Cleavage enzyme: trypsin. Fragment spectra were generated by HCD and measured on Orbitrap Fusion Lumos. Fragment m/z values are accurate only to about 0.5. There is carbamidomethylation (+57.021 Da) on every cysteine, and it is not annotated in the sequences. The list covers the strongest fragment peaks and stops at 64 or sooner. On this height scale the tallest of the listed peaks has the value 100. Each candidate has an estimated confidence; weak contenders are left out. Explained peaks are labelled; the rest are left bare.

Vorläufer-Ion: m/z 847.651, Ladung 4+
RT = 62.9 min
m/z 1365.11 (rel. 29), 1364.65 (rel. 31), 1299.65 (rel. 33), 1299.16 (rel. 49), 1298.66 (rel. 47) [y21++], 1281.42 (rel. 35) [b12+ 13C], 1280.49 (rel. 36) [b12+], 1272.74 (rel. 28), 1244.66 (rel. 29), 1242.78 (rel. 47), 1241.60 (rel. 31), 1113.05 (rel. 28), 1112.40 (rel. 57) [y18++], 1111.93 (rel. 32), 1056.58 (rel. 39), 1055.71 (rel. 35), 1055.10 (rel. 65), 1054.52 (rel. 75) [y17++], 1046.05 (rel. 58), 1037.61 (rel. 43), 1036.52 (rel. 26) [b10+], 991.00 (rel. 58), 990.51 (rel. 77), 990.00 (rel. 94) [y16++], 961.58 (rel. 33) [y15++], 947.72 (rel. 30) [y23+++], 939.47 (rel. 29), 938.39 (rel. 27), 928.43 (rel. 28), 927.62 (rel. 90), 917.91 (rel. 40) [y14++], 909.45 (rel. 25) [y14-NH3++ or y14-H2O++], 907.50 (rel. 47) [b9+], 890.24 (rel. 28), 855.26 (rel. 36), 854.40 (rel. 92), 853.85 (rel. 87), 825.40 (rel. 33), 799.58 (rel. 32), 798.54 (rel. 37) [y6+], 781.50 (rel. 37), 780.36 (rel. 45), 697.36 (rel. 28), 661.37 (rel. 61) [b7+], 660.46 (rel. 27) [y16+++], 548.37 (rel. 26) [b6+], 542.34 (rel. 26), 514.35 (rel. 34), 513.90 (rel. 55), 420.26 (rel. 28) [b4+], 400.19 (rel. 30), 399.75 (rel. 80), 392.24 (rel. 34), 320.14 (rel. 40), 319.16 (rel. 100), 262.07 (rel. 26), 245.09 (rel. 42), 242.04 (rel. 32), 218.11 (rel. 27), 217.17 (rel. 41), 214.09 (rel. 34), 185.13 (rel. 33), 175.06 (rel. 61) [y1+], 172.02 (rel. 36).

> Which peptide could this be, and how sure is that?
* KGAYGALMDEEDEGSKFCEEDIDQILLRR: 99%

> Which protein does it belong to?
Chromodomain-helicase-DNA-binding protein 7 (CHD7, Q9P2D1), residues 1466 to 1494.